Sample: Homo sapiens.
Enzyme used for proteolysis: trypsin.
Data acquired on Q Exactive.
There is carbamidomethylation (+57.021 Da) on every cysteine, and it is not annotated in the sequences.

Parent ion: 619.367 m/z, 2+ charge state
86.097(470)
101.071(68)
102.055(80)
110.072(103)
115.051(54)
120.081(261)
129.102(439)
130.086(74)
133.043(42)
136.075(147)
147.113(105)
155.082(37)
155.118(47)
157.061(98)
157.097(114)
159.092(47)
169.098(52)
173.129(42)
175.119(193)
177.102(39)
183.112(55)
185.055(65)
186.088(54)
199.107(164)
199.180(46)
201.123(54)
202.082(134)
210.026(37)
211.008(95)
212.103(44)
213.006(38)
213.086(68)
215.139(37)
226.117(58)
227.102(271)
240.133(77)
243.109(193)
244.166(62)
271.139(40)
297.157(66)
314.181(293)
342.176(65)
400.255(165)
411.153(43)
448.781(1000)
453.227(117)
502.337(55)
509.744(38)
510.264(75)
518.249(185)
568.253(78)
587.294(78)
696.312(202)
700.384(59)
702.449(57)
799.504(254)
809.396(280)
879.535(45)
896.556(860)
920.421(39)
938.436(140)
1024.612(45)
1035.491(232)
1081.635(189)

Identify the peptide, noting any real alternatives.
GVGGAPPTVTLLR - firm

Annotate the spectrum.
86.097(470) imm L/I
101.071(68) ?
102.055(80) ?
110.072(103) ?
115.051(54) int(GG)
120.081(261) ?
129.102(439) a2
130.086(74) ?
133.043(42) ?
136.075(147) ?
147.113(105) ?
155.082(37) ?
155.118(47) ?
157.061(98) ?
157.097(114) b2
159.092(47) ?
169.098(52) int(AP)
173.129(42) int(TV-CO)
175.119(193) y1
177.102(39) ?
183.112(55) int(TV-H2O)
185.055(65) ?
186.088(54) int(GGA)
199.107(164) int(PT)
199.180(46) ?
201.123(54) int(TV)
202.082(134) ?
210.026(37) ?
211.008(95) ?
212.103(44) ?
213.006(38) ?
213.086(68) ?
215.139(37) int(TL)
226.117(58) int(GAP)
227.102(271) ?
240.133(77) ?
243.109(193) ?
244.166(62) ?
271.139(40) b4
297.157(66) ?
314.181(293) a5
342.176(65) b5
400.255(165) y7(2+)
411.153(43) ?
448.781(1000) y8(2+)
453.227(117) ?
502.337(55) y4
509.744(38) ?
510.264(75) ?
518.249(185) ?
568.253(78) ?
587.294(78) ?
696.312(202) ?
700.384(59) ?
702.449(57) y6
799.504(254) y7
809.396(280) ?
879.535(45) y8-NH3
896.556(860) y8
920.421(39) ?
938.436(140) ?
1024.612(45) y10
1035.491(232) ?
1081.635(189) y11

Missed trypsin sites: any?
No missed sites.

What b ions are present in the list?
b2, b4 and b5.

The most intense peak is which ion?
The ion observed at m/z 448.781 is y8(2+). It represents the last 8 residues (PPTVTLLR), charge 2+.

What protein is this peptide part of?
Prolow-density lipoprotein receptor-related protein 1 (LRP1, Q07954), residues 771 to 783.